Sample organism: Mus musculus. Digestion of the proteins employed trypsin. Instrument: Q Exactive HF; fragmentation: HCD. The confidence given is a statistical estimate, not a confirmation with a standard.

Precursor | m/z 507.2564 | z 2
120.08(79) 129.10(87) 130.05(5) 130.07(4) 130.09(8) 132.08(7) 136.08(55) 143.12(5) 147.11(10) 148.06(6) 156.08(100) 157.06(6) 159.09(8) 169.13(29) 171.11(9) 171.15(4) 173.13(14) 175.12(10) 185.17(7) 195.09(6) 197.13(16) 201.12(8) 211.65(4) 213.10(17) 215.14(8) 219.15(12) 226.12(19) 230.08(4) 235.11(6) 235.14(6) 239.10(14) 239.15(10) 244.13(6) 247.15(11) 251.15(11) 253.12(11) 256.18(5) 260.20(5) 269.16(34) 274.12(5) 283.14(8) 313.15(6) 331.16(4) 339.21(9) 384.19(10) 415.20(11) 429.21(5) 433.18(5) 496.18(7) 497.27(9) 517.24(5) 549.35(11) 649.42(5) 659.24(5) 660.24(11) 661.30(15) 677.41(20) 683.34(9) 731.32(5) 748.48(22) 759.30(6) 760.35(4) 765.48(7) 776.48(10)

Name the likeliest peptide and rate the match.
SDKWIDIH
ID confidence: very high
Close rivals: none found

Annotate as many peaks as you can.
156.08: y1
269.16: y2
415.20: internal WID
251.15: y2-H2O
384.19: y3
497.27: y4
683.34: y5
159.09: immonium W
313.15: b3-H2O
517.24: b4
331.16: b3

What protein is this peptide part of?
Methylmalonate-semialdehyde/malonate-semialdehyde dehydrogenase [acylating], mitochondrial (Aldh6a1, Q9EQ20), residues 53 to 60.

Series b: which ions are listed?
b3 and b4.

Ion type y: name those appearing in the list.
y1, y2, y3, y4 and y5.

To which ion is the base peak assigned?
mz=156.08; ion=y1; description=the last residue (H), charge 1+